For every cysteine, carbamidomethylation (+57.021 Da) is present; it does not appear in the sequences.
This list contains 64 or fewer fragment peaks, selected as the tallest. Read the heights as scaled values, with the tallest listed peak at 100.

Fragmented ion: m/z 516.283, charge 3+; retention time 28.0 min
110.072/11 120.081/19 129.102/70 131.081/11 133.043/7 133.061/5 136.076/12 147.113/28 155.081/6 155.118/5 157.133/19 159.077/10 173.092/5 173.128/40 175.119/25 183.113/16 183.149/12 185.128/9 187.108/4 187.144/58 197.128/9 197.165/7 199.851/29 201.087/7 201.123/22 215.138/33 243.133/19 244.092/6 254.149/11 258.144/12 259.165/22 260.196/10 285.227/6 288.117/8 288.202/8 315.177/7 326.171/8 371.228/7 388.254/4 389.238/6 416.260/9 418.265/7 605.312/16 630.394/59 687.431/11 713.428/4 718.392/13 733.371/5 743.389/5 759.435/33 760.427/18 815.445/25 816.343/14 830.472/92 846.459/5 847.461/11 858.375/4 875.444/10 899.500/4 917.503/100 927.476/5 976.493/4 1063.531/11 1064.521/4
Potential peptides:
1. KLEISTDQDKIEK | very likely
PTMs: none
Molecular formula: C66H115N17O25
Monoisotopic mass: 1545.8250 Da
Share of listed intensity explained: 16%
Organism: Apis mellifera
Measured neutral mass: 1545.827 Da
Order not shown by the fragments: K1-E3, Q8-K10, I11-E12
Fragment ions:
110.072/11[?] 120.081/19[?] 129.102/70[y1-H2O] 131.081/11[?] 133.043/7[?] 133.061/5[?] 136.076/12[?] 147.113/28[y1] 155.081/6[?] 155.118/5[?] 157.133/19[?] 159.077/10[?] 173.092/5[?] 173.128/40[?] 175.119/25[?] 183.113/16[?] 183.149/12[?] 185.128/9[?] 187.108/4[?] 187.144/58[?] 197.128/9[?] 197.165/7[?] 199.851/29[?] 201.087/7[?] 201.123/22[?] 215.138/33[?] 243.133/19[?] 244.092/6[?] 254.149/11[?] 258.144/12[y2-H2O] 259.165/22[?] 260.196/10[?] 285.227/6[?] 288.117/8[?] 288.202/8[?] 315.177/7[?] 326.171/8[?] 371.228/7[b3] 388.254/4[?] 389.238/6[y3] 416.260/9[?] 418.265/7[?] 605.312/16[?] 630.394/59[?] 687.431/11[?] 713.428/4[?] 718.392/13[?] 733.371/5[?] 743.389/5[y6-NH3] 759.435/33[?] 760.427/18[y6] 815.445/25[?] 816.343/14[?] 830.472/92[?] 846.459/5[?] 847.461/11[?] 858.375/4[?] 875.444/10[y7] 899.500/4[?] 917.503/100[?] 927.476/5[?] 976.493/4[y8] 1063.531/11[y9] 1064.521/4[?]

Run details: This sample is of Apis mellifera origin. The study asks why honey bees selected for royal jelly production raise far more queens, focusing on sensory differences in nurse bees. Antennal proteomes of nurse bees from unselected Italian bees and royal jelly bees (3 colonies each) were compared by label-free quantification. Peptides were generated by digestion with trypsin. The peptides were measured on Q Exactive.